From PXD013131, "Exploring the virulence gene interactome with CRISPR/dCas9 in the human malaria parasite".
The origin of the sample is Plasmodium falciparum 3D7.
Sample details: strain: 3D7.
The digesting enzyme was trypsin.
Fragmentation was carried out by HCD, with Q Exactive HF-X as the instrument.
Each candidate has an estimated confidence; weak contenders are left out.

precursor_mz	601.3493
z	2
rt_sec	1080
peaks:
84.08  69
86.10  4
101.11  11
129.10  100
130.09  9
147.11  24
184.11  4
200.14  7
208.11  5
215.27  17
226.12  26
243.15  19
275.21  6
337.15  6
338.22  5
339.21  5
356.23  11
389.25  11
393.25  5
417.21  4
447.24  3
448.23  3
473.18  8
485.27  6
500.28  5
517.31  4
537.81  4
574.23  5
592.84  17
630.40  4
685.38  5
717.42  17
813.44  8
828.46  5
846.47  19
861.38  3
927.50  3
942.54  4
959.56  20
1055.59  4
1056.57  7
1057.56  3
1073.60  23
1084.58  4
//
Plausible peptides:
- KNIESIQNKK (0.99)
Modifications: none
Chemical formula: C51H92N16O17
Mass error: +1.2 ppm
Explained intensity: 85%
Species: Plasmodium falciparum
Precursor neutral mass: 1200.684 Da
Order taken from the database: none
Assigned peaks:
- immonium K-NH3, 84.08
- immonium L/I, 86.10
- a1, 101.11
- y1-H2O, 129.10
- y1-NH3, 130.09
- y1, 147.11
- b2-NH3, 226.12
- b2, 243.15
- y2, 275.21
- b3-H2O, 338.22
- b3-NH3, 339.21
- b3, 356.23
- y3, 389.25
- b4, 485.27
- y4-NH3, 500.28
- y4, 517.31
- prec-NH3++, 592.84
- y5, 630.40
- b6, 685.38
- y6, 717.42
- b7, 813.44
- y7-H2O, 828.46
- y7, 846.47
- b8, 927.50
- y8-NH3, 942.54
- y8, 959.56
- b9, 1055.59
- y9-NH3, 1056.57
- y9, 1073.60